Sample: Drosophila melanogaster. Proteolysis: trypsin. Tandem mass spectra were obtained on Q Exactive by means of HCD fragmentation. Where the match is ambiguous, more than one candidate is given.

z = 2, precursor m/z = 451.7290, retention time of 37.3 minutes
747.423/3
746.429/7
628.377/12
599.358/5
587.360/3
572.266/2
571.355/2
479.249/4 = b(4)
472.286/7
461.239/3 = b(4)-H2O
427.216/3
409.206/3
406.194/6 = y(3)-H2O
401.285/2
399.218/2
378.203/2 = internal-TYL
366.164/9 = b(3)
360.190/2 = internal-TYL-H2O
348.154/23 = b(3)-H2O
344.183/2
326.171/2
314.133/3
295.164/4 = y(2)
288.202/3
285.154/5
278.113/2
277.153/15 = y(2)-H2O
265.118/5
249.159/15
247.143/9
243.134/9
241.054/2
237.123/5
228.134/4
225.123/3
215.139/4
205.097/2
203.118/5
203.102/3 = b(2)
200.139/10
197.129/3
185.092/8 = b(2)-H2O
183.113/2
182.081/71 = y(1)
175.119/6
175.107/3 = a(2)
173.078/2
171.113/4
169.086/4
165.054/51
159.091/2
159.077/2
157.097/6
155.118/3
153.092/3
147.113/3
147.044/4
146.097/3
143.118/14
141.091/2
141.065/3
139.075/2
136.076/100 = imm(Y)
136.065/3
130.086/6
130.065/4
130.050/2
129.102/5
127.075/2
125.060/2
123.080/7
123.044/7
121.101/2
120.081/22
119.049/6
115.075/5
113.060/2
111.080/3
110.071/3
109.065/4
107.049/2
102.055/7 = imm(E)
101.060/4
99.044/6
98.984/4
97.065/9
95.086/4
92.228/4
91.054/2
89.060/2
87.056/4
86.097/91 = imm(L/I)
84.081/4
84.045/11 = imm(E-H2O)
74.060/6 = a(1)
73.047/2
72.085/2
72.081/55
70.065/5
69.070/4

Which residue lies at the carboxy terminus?
Y = tyrosine.

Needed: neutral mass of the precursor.
901.443 Da [(m/z − 1.00728) × 2].

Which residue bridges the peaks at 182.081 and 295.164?
The match is leucine or isoleucine (L/I): gap 113.083, residue mass 113.084.

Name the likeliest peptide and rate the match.
1) TTYLELY	95%

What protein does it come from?
Larval serum protein 2 (Lsp2, Q24388), residues 579 to 585.